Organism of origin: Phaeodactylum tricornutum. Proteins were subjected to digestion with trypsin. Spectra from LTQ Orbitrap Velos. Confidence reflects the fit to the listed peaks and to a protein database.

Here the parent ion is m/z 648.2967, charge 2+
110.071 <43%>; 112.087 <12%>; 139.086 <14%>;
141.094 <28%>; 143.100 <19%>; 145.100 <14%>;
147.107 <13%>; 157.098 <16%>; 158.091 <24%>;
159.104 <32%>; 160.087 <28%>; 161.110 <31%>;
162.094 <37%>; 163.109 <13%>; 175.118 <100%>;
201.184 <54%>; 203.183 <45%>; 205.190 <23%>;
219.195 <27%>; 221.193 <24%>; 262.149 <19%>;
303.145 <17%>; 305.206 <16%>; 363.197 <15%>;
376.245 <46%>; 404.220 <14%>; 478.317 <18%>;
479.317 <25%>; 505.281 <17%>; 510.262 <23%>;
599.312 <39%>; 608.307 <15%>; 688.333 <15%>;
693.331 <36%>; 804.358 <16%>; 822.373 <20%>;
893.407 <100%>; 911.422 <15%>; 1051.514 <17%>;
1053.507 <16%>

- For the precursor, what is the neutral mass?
  From (m/z − 1.00728) × 2 we get 1294.579 Da.

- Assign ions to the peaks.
  112.087 is immonium R-NH3, 158.091 is y1-NH3, 175.118 is y1, 262.149 is y2, 363.197 is y3, 376.245 is b1, 505.281 is b2, 510.262 is y4, 599.312 is precursor-H3PO4²⁺, 693.331 is y6-H3PO4, 822.373 is y7-H3PO4

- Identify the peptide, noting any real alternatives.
  (itraq8)-AENS(ph)FTSR (99%)